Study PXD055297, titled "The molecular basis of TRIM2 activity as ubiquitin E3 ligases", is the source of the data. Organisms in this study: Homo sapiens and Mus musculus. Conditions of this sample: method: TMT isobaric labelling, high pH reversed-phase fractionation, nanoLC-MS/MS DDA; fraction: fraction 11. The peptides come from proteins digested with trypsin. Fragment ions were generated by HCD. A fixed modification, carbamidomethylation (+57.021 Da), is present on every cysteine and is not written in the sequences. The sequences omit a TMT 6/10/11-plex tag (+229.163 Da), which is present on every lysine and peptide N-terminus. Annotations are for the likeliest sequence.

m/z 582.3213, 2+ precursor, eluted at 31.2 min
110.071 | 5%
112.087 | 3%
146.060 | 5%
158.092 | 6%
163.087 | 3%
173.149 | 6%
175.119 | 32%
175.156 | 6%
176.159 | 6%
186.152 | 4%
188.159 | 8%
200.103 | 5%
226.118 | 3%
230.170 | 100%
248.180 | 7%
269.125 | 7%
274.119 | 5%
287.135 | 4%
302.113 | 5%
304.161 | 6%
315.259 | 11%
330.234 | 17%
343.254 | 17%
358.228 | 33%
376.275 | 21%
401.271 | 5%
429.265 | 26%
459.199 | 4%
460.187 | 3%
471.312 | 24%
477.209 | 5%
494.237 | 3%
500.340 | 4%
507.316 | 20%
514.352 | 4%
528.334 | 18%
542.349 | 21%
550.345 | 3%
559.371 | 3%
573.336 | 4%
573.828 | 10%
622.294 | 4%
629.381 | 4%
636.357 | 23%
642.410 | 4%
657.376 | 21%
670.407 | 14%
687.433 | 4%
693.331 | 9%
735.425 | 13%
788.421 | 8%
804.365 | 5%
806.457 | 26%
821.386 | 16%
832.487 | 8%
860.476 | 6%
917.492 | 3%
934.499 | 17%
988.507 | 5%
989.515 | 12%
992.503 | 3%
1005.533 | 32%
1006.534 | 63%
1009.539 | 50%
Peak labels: y1 +R (175.119), y2 +E (304.161), y3 +W(+3.99) (494.237), y4 +Q (622.294), y5 +A (693.331), y6 +Q (821.386), b1 +L (343.254), b2 +Q (471.312), b3 +A (542.349), b4 +Q (670.407), b5 +W(+3.99) (860.476), b6 +E (989.515), y1-NH3 (158.092), y2-NH3 (287.135), y3-NH3 (477.209), y6-NH3 (804.365), a1 (315.259), a3 (514.352), a4 (642.410), a5 (832.487), immonium R-NH3 (112.087), intact tag (230.170)
Call: LQAQW(+3.99)ER, probability 90%
Modifications: oxidation to kynurenine on W5
Theoretical neutral mass: 1162.6298 Da
Cleavages seen: 6 of 6
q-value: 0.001